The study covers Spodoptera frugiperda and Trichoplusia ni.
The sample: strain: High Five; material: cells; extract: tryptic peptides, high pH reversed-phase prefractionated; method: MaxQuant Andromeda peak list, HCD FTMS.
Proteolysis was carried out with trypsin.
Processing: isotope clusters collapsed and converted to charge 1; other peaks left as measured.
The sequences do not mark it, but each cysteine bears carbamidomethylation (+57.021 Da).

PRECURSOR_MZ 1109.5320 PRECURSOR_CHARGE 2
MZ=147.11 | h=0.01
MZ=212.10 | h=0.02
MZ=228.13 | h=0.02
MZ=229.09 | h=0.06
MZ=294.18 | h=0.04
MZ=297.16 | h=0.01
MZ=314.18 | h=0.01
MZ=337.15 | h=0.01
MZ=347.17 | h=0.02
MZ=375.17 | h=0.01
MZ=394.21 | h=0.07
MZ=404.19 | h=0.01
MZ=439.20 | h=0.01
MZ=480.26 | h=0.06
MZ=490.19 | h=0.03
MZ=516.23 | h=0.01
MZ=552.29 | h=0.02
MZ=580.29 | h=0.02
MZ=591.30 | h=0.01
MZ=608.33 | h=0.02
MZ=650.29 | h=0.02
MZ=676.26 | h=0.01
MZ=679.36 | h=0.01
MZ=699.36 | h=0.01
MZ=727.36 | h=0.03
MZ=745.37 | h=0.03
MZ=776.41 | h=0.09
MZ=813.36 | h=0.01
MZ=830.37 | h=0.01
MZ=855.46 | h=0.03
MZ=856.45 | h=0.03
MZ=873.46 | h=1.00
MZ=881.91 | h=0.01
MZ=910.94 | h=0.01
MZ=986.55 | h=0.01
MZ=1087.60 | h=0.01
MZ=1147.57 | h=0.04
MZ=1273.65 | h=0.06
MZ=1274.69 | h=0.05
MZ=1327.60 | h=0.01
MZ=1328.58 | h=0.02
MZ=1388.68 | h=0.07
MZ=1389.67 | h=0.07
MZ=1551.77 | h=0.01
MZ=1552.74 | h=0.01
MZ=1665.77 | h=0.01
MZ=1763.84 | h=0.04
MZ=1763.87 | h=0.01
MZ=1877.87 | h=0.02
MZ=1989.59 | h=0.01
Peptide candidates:
* GGNLGGPGGYN[Deamidated]GETLPPAQWFK (prob. 99%)
Elemental formula: C101H144N26O31 | Explained intensity: 81% | Bond coverage: 15 of 21 | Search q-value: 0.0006 | Species: Trichoplusia ni | Stretches of unproven order: G1-N3, L4-G6, G12-E13
Assigned peaks:
147.11,y1
294.18,y2
480.26,y3
608.33,y4
679.36,y5
776.41,y6
873.46,y7
986.55,y8
1087.60,y9
1273.65,y11
1388.68,y12
1551.77,y13
1665.77,y15
881.91,y16(2+)
229.09,b3
830.37,b10
591.30,y4-NH3
856.45,y7-NH3
439.20,b6-NH3
650.29,b9-NH3
813.36,b10-NH3
1327.60,b15-H2O
1328.58,b15-NH3
212.10,internal GGP
228.13,internal NL
297.16,internal PAQ
375.17,internal PGGY
394.21,internal PPAQ
490.19,internal PGGYN[Deamidated]
580.29,internal PPAQW
727.36,internal PPAQWF